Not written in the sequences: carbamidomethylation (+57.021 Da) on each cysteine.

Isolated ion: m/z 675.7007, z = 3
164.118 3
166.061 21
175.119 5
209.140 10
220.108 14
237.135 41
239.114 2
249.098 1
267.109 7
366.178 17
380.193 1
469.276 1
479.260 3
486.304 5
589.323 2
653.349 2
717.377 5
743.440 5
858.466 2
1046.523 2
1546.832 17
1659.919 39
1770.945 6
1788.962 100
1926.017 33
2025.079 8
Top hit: VHELIQQYRDGSLPLTR, 99%
Formula: C89H145N27O27
Theoretical neutral mass: 2024.0803 Da
Precursor mass error: -0.0 ppm
Explained intensity: 89%
Bonds covered: 11 of 16
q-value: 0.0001
Source protein: Multifunctional fusion protein (rpoA, A0A060HJ87)
Location: 722-738
Organism: Nitrososphaera viennensis
Residues whose order the peaks leave open: Y8-R9, G11-L13, P14-T16
Annotation: 175.119 y1; 486.304 y4; 743.440 y7; 858.466 y8; 589.323 y10++; 653.349 y11++; 717.377 y12++; 1546.832 y13; 1659.919 y14; 1788.962 y15; 1926.017 y16; 237.135 b2; 366.178 b3; 479.260 b4; 469.276 y4-NH3; 1770.945 y15-H2O; 209.140 a2; 2025.079 prec; 239.114 internal HE-CO; 249.098 internal HE-H2O; 267.109 internal HE; 380.193 internal HEL

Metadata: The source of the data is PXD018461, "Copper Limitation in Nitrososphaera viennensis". The sample was prepared from Nitrososphaera viennensis EN76. Protein digestion was performed with trypsin. Instrument of acquisition: Q Exactive Plus. The software merged each recognised isotope cluster into one peak at charge 1.